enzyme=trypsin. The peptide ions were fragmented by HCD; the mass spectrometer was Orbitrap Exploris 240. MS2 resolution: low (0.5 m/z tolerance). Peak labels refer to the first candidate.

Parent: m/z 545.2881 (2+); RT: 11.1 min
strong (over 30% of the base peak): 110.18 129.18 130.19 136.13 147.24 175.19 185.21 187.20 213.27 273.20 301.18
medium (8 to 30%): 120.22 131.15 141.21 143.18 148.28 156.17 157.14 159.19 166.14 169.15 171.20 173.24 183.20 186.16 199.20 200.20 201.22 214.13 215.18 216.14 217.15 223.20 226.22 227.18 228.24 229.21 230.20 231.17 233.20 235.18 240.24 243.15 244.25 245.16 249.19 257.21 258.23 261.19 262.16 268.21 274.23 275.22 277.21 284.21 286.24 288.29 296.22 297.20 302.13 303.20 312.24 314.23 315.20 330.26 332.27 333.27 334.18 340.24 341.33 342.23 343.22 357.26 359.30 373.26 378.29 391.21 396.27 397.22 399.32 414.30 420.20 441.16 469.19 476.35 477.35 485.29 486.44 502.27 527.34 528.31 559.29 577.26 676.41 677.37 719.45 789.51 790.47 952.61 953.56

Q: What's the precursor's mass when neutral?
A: Applying (m/z − 1.00728) × 2 yields 1088.562 Da.

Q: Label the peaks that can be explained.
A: 147.24 y_1 +K; 332.27 y_3 +GQ; 476.35 y_5 +GS; 676.41 y_7 +SI; 789.51 y_8 +L; 952.61 y_9 +Y; 301.18 b_2 +HY; 414.30 b_3 +L; 129.18 y_1-H2O; 257.21 y_2-H2O; 314.23 y_3-H2O; 396.27 b_3-H2O; 273.20 a_2; 136.13 immonium Y; 790.47 y_8 iso1; 953.56 y_9 iso1

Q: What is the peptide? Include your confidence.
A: HYLSIGSGQK, firm, 99%